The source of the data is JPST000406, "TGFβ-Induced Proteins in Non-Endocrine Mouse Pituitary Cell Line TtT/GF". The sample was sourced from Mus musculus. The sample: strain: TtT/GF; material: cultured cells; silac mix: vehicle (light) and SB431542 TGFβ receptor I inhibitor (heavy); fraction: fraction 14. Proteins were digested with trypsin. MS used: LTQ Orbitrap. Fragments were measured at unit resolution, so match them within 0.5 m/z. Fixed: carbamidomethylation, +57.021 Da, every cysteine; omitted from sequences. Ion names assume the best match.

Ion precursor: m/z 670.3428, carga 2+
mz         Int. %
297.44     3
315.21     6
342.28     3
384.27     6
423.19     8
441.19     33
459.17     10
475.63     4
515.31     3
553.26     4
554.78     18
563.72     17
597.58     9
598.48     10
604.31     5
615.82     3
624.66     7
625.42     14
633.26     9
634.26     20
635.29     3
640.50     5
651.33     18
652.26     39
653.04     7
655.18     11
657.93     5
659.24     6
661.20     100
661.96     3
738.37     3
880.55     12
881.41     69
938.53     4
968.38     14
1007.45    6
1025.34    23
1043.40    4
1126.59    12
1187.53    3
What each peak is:
* 384.27 = y4
* 655.18 = y7 +ASI
* 881.41 = y9 +PE
* 968.38 = y10 +S
* 1025.34 = y11 +G
* 1126.59 = y12 +T
* 563.72 = y12²⁺
* 315.21 = b4
* 459.17 = b6 +GS
* 1043.40 = b12
* 1187.53 = b14 +GS
* 1007.45 = y11-H2O
* 554.78 = y12-H2O²⁺
* 604.31 = y13-H2O²⁺
* 738.37 = b9-H2O
* 938.53 = b11-H2O
* 441.19 = b6-H2O or y9²⁺
* 661.20 = precursor-H2O²⁺
Assignment: GGVTGSPEASISGSK(+6.02)
ID confidence: 0.99
Mods: a heavy SILAC label on K15 | Formula: C48[13C]6H92N16O23 | Calculated monoisotopic mass: 1338.6723 Da | Error: -0.9 ppm | Bonds covered: 8 of 14 | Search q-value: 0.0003 | From protein: AHNAK nucleoprotein (Ahnak, E9Q616) | Protein positions: 5499-5513 | Residues the ladder does not order: G1-V3, P7-E8, A9-I11, G13-S14